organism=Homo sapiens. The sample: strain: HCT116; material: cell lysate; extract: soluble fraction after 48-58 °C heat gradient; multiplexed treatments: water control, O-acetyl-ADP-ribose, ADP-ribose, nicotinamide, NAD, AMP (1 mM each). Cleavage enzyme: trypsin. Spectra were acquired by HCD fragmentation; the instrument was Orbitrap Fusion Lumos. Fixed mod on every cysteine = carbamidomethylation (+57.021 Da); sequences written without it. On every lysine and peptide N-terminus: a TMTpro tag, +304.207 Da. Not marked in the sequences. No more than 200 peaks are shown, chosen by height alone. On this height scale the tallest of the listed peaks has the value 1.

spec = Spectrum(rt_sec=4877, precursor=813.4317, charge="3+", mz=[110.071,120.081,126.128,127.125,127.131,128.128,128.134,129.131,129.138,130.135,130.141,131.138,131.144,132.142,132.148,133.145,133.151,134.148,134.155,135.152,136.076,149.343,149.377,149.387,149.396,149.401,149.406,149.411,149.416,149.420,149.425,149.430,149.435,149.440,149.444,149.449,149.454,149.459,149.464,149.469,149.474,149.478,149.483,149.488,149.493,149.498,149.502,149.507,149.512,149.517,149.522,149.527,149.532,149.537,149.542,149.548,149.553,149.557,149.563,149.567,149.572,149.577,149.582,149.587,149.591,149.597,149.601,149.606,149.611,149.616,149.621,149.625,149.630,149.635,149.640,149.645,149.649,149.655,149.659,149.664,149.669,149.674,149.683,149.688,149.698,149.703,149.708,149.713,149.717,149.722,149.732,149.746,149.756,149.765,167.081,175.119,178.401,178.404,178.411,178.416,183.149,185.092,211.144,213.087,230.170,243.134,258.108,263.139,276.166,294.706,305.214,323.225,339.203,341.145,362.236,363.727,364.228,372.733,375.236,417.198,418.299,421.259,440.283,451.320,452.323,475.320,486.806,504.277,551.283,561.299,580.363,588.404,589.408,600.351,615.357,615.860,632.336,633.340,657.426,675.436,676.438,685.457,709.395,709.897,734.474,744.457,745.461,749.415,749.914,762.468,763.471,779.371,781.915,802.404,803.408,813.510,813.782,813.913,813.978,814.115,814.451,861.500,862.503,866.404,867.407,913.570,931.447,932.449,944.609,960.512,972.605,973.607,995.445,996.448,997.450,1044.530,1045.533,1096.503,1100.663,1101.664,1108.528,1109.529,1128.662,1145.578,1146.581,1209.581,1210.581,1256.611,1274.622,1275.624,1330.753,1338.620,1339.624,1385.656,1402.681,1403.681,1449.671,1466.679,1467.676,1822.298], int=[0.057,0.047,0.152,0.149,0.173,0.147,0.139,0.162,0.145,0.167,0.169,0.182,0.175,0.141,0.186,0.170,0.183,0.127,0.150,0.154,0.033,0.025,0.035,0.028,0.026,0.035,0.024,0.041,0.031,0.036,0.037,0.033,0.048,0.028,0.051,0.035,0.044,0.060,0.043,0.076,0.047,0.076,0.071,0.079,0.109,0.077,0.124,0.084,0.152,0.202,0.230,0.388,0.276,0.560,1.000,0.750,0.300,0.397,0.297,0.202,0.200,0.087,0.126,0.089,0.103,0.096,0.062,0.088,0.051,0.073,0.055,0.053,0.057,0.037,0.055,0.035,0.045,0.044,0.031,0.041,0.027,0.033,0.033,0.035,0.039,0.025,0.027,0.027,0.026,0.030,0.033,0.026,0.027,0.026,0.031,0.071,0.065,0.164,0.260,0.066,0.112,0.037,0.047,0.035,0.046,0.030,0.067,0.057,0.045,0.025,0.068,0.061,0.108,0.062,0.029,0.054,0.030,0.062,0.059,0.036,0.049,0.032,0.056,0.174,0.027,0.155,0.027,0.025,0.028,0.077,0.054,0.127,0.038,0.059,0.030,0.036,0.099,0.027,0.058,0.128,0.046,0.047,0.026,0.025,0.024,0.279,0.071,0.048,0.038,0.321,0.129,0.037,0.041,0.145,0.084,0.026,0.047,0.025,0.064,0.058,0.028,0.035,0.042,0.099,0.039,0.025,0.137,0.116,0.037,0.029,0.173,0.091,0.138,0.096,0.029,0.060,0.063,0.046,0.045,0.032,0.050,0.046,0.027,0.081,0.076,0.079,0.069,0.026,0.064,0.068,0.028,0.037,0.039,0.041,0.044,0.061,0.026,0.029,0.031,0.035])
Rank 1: GLLSSPIQETLESM(ox)AGEVTR
Assignment confidence: 0.99
Modifications: oxidation on M14; Molecular formula: C97[13C]7H177N25[15N]2O37S; Error: +1.5 ppm; Explained intensity: 39%; Backbone bonds with an ion: 18 of 19; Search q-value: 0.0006; Protein match: F-actin-uncapping protein LRRC16A (CARMIL1, Q5VZK9); Order not shown by the fragments: P6-I7
Interpreted peaks: b(5)+ = 762.468; b(5)-H2O+ = 744.457; reporter ion = 132.148; reporter ion = 133.151; reporter ion = 131.138; reporter ion = 131.144; reporter ion = 127.131; b(7)+ = 972.605; reporter ion = 133.145; reporter ion = 130.141; reporter ion = 130.135; reporter ion = 129.131; b(2)+ = 475.320; reporter ion = 135.152; reporter ion = 126.128; reporter ion = 134.155; reporter ion = 127.125; reporter ion = 128.128; y(8)-CH4SO+ = 802.404; reporter ion = 129.138; reporter ion = 132.142; reporter ion = 128.134; y(9)+ = 995.445; y(9)-CH4SO+ = 931.447; b(5)+ M+1 = 763.471; b(4)+ = 675.436; reporter ion = 134.148; b(3)+ = 588.404; y(9)-CH4SO+ M+1 = 932.449; y(6)+ = 632.336; y(8)+ = 866.404; y(9)+ M+1 = 996.448; b(7)+ M+1 = 973.607; y(8)-CH4SO+ M+1 = 803.408; y(11)-CH4SO+ = 1145.578; y(11)+ = 1209.581; y(5)+ = 561.299; y(11)-CH4SO+ M+1 = 1146.581; y(1)+ = 175.119; b(5)-H2O+ M+1 = 745.461; y(11)+ M+1 = 1210.581; tag ion = 305.214; y(12)-CH4SO+ M+1 = 1275.624; y(12)-CH4SO+ = 1274.622; y(10)-CH4SO+ M+1 = 1045.533; y(13)-CH4SO+ M+1 = 1403.681; y(10)-CH4SO+ = 1044.530; y(3)+ = 375.236; b(4)-H2O+ = 657.426; y(10)+ = 1108.528; y(10)+ M+1 = 1109.529; b(4)+ M+1 = 676.438; b(8)+ = 1100.663; y(2)+ = 276.166; y(13)-CH4SO+ = 1402.681; y(12)+ M+1 = 1339.624; y(8)+ M+1 = 867.407; b(3)+ M+1 = 589.408; a(7)+ = 944.609; y(7)+ = 779.371; y(12)+ = 1338.620; b(8)+ M+1 = 1101.664; y(13)+ M+1 = 1467.676; b(1)+ = 362.236; y(13)+ = 1466.679; y(9)+ M+2 = 997.450; b(10)+ = 1330.753; y(6)+ M+1 = 633.340; y(4)+ = 504.277; a(5)+ = 734.474